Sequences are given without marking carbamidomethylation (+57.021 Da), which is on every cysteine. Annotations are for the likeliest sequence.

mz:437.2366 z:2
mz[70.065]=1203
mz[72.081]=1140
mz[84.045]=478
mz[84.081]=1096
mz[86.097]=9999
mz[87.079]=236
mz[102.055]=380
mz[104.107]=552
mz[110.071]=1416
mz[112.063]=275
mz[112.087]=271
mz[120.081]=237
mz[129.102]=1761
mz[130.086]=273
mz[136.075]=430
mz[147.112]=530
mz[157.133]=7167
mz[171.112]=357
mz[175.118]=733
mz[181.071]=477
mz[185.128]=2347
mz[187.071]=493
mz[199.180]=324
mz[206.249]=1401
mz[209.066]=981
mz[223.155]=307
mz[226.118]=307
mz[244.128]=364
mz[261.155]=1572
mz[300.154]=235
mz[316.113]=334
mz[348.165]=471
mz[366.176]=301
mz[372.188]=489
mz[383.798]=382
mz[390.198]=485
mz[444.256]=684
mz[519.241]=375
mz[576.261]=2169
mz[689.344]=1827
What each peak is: 147.112 is y1, 261.155 is y2, 390.198 is y3, 519.241 is y4, 576.261 is y5, 689.344 is y6, 185.128 is b2, 129.102 is y1-H2O, 130.086 is y1-NH3, 244.128 is y2-NH3, 372.188 is y3-H2O, 157.133 is a2, 171.112 is LG internal, 187.071 is GE internal, 300.154 is LGE internal, 316.113 is GEE internal, 84.045 is imm. E-H2O, 84.081 is imm. K-NH3, 86.097 is imm. L/I, 102.055 is imm. E
Matches:
- ALLGEENK [0.99]
Modifications: none
Formula: C37H64N10O14
Calculated mass: 872.4603 Da
Error: -1.9 ppm
Share of listed intensity explained: 73%
Source protein: Long-chain specific acyl-CoA dehydrogenase, mitochondrial (Acadl, P51174)
Protein positions: 272-279
Protein's organism: Mus musculus
Observed mass: 872.459 Da

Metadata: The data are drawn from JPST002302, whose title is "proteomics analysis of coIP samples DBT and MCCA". Sampled organism(s): Mus musculus. Experimental condition: genotype: wild type; treatment: IgG control pull-down. Protease for the digest: trypsin. Which instrument and fragmentation? Q Exactive and HCD.